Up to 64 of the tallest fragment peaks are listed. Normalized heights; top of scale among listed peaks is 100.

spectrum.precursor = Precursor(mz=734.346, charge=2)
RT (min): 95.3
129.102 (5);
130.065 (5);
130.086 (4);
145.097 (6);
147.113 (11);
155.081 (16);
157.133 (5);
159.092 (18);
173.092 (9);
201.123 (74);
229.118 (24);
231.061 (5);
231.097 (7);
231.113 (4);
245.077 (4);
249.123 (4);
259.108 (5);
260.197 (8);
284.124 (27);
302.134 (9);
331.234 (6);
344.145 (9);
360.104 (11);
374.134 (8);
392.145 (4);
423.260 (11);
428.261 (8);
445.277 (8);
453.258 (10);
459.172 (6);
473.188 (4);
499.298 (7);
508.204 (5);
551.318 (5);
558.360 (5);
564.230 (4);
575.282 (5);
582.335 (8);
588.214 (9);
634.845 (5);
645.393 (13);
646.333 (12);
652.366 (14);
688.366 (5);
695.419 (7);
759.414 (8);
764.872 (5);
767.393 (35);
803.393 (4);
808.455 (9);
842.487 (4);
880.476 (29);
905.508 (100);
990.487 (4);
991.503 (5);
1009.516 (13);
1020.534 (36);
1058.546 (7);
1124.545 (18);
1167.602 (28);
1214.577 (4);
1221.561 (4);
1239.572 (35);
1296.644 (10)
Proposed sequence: DLDDEIDTQYLK, 99%
Calculated mass: 1466.6777 Da | Explained intensity: 42% | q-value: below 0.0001
Labelled peaks: 129.10 is y1-18 | 130.09 is y1-17 | 147.11 is y1 | 201.12 is a2 | 229.12 is b2 | 260.20 is y2 | 344.15 is b3 | 360.10 is int. DDE | 423.26 is y3 | 459.17 is b4 | 473.19 is int. LDDE | 508.20 is int. DTQY | 551.32 is y4 | 588.21 is b5 | 652.37 is y5 | 767.39 is y6 | 880.48 is y7 | 991.50 is y8-18 | 1009.52 is y8 | 1124.55 is y9 | 1221.56 is y10-18 | 1239.57 is y10
Likely interfering peptide: ATEFDPYSLNLAK, charge 2, m/z 734.87; its peaks: 173.09 is b2 | 302.13 is b3 | 331.23 is y3 | 445.28 is y4 | 558.36 is y5 | 564.23 is b5 | 645.39 is y6 | 808.46 is y7 | 905.51 is y8 | 1020.53 is y9 | 1167.60 is y10 | 1296.64 is y11

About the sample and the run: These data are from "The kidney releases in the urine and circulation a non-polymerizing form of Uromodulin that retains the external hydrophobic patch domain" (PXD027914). Protease used: trypsin. Ion dissociation was performed by HCD.